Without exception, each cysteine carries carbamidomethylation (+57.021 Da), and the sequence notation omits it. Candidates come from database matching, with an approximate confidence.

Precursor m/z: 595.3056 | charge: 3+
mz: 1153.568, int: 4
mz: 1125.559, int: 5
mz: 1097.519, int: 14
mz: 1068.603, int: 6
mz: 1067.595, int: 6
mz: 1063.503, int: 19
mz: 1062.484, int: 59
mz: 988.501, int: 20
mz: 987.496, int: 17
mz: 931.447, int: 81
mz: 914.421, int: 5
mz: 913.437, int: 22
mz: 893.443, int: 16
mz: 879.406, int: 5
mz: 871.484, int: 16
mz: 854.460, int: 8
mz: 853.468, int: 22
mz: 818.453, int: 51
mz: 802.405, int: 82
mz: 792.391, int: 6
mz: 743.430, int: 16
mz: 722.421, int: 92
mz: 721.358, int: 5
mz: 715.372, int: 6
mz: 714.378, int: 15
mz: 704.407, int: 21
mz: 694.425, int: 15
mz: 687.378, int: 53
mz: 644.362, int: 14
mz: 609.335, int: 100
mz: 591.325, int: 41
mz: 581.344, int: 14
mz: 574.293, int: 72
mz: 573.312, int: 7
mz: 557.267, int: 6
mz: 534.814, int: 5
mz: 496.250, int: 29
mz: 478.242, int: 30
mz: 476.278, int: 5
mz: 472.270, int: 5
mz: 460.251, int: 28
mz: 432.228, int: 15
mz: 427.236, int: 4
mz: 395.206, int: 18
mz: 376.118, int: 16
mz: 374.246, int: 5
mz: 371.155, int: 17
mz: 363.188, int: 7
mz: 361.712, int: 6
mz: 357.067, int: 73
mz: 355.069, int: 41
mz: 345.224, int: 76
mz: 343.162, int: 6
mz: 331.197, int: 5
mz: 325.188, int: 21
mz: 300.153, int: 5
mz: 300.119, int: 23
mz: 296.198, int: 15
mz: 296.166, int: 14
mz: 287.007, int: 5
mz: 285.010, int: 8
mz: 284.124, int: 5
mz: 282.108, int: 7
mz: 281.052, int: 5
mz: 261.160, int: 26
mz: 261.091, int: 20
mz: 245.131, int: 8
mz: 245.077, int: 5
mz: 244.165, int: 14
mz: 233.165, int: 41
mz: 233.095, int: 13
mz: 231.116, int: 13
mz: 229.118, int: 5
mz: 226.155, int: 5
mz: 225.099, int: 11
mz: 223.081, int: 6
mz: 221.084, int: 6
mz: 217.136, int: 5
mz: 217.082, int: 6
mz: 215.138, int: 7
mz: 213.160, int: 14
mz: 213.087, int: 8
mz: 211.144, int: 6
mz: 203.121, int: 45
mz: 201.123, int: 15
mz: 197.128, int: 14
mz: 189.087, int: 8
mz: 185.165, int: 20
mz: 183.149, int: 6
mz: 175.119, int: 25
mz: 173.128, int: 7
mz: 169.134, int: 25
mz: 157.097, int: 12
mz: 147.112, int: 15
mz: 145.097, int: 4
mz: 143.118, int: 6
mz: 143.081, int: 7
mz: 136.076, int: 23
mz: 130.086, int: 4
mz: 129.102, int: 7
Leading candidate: HSGITLLMEDLNDGLR
Confidence: 0.99
PTMs: none | Monoisotopic mass: 1782.8934 Da | Bond coverage: 12 of 15 | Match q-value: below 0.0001 | Protein match: Valine--pyruvate aminotransferase (avtA, P09053) | Protein positions: 13-28 | Neutral mass: 1782.895 Da | Residues whose order the peaks leave open: H1-S2, G3-I4, G14-L15
Fragment annotation:
mz,ion
175.119,y1+
197.128,int. IT-H2O
201.123,int. DL-CO
215.138,int. IT
217.082,int. ED-CO
217.136,int. LM-CO
225.099,b2+
229.118,int. DL
233.095,int. ME-CO
245.077,int. ED
245.131,int. LM
261.091,int. ME
296.166,b6-H2O++
343.162,int. DLN
345.224,y3+
361.712,b7++
376.118,int. MED
395.206,b4+
427.236,b8++
460.251,y4+
478.242,b5-H2O+
496.250,b5+
557.267,y5-NH3+
574.293,y5+
581.344,a6+
591.325,b6-H2O+
609.335,b6+
687.378,y6+
694.425,a7+
704.407,b7-H2O+
722.421,b7+
802.405,y7+
853.468,b8+
913.437,y8-H2O+
914.421,y8-NH3+
931.447,y8+
1062.484,y9+
1097.519,b10+
Probable co-eluting peptide: FLIVTDEATANMLTDK [z=3] - y1+ 147.112, b2+ 261.160, y3+ 363.188, b3+ 374.246, y6+ 721.358, y7+ 792.391, y8+ 893.443

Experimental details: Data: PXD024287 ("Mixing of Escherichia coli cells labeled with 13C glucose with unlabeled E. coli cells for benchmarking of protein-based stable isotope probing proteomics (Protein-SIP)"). organism=Escherichia coli. Recorded for this sample: strain: K-12; material: cell pellet; medium: M9 minimal medium with glucose. Protease for the digest: trypsin. Instrument: Q Exactive Plus, HCD.